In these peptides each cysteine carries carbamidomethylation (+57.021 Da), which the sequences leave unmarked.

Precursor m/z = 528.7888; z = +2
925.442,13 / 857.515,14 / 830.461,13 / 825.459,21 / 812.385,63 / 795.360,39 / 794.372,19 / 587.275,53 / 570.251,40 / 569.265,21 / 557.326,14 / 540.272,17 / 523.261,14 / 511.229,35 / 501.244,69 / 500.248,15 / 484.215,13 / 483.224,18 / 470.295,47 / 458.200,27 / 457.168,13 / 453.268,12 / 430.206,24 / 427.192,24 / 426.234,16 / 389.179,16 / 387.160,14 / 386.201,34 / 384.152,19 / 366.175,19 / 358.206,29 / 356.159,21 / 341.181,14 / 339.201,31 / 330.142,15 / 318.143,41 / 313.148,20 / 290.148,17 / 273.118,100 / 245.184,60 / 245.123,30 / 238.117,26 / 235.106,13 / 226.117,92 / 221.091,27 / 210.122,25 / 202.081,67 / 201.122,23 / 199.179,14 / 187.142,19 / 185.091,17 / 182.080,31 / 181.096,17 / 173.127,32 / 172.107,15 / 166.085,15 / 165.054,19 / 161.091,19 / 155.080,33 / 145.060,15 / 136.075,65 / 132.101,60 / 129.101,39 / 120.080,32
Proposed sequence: SGGAINSPQLL
Assignment confidence: 0.99
Modifications: none | Calculated mass: 1055.5611 Da | Intensity explained: 44% | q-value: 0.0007 | Protein match: Choline dehydrogenase, mitochondrial (CHDH, Q8NE62) | Protein positions: 295-305 | Species: Homo sapiens | Neutral mass: 1055.563 Da
Assignments: 132.101 (y(1)), 145.060 (b(2)), 202.081 (b(3)), 245.123 (a(4)), 245.184 (y(2)), 273.118 (b(4)), 313.148 (int. SPQ), 339.201 (int. PQL), 358.206 (a(5)), 386.201 (b(5)), 426.234 (int. SPQL), 427.192 (int. NSPQ), 453.268 (y(4)-NH3), 470.295 (y(4)), 500.248 (b(6)), 557.326 (y(5)), 569.265 (b(7)-H2O), 570.251 (b(7)-NH3), 587.275 (b(7)), 794.372 (b(9)-H2O), 795.360 (b(9)-NH3), 812.385 (b(9))

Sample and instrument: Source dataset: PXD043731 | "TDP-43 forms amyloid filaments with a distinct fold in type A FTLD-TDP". The biological material was derived from Homo sapiens. enzyme=chymotrypsin. Spectra were acquired by HCD fragmentation; the instrument was Orbitrap Eclipse.